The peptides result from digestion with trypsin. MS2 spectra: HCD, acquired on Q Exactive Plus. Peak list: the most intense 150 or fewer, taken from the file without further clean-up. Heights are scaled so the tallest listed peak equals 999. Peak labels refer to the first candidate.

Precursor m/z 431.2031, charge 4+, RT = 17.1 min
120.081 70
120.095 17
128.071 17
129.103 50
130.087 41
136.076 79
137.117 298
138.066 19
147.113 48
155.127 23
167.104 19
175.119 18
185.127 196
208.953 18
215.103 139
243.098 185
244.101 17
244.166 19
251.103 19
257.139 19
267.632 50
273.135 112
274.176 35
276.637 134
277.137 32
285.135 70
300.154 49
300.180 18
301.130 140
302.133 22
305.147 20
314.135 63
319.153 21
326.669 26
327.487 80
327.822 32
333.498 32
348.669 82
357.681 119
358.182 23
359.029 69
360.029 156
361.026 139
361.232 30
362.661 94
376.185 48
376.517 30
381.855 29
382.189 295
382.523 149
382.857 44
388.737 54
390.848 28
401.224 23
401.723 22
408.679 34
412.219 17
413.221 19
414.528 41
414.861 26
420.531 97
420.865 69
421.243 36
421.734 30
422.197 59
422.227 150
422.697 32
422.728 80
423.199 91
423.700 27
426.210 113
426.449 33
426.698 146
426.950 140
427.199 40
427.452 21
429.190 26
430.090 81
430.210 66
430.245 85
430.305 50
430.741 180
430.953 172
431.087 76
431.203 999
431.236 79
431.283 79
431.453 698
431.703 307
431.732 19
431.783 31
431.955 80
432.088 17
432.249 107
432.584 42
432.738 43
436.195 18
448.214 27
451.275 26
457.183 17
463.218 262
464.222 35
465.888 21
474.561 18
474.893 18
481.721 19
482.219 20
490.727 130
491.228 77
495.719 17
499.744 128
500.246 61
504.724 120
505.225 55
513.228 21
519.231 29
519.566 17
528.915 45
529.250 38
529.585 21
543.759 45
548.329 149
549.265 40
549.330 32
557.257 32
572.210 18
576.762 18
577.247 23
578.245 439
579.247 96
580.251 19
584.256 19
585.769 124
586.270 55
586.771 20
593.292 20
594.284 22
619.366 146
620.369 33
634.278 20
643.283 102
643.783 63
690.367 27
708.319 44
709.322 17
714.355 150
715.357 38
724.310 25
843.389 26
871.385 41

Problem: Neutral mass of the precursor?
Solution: 1720.783 Da; that is (m/z − 1.00728) times 4.

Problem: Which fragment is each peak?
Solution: 185.127 y1 +R(+10.01), 300.154 y2 +D, 463.218 y3 +Y, 578.245 y4 +D, 714.355 y5 +K(+8.01), 357.681 y5^2+, 426.210 y6^2+ +H, 499.744 y7^2+ +F, 333.498 y7^3+, 557.257 y8^2+ +D, 585.769 y9^2+ +G, 390.848 y9^3+, 643.283 y10^2+ +D, 429.190 y10^3+, 474.561 y11^3+ +K(+8.01), 528.915 y12^3+ +Y, 301.130 b2 +HY, 276.637 b4^2+ +K(+8.01)D, 305.147 b5^2+ +G, 724.310 b6 +D, 362.661 b6^2+, 871.385 b7 +F, 436.195 b7^2+, 504.724 b8^2+ +H, 382.189 b9^3+ +K(+8.01), 420.531 b10^3+ +D, 513.228 b12^3+ +YD, 576.762 y9-18^2+, 634.278 y10-18^2+, 267.632 b4-18^2+, 495.719 b8-18^2+, 273.135 a2, 843.389 a7, 426.698 precursor-18^4+, 426.950 precursor-17^4+, 431.203 precursor^4+, 257.139 int FH-28, 274.176 int HK(+8.01), 285.135 int FH, 300.180 int YK(+8.01), 421.243 int FHK(+8.01), 457.183 int GDFH, 120.081 immonium F, 136.076 immonium Y, 277.137 b4^2+ isotope, 302.133 b2 isotope, 358.182 y5^2+ isotope, 382.523 b9^3+ isotope, 382.857 b9^3+ 2nd isotope, 420.865 b10^3+ isotope, 427.199 precursor-17^4+ isotope, 427.452 precursor-17^4+ 2nd isotope, 431.453 precursor^4+ isotope, 431.703 precursor^4+ 2nd isotope, 431.955 precursor^4+ 3rd isotope, 464.222 y3 isotope, 474.893 y11^3+ isotope, 500.246 y7^2+ isotope, 505.225 b8^2+ isotope, 529.250 y12^3+ isotope, 529.585 y12^3+ 2nd isotope, 579.247 y4 isotope, 580.251 y4 2nd isotope, 586.270 y9^2+ isotope, 586.771 y9^2+ 2nd isotope, 643.783 y10^2+ isotope, 715.357 y5 isotope

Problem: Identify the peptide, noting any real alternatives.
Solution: HYK(+8.01)DGDFHK(+8.01)DYDR(+10.01) [very high, 99%]

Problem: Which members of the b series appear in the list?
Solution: b2, b4, b5, b6, b7, b8, b9, b10 and b12.

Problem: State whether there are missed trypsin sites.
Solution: None present.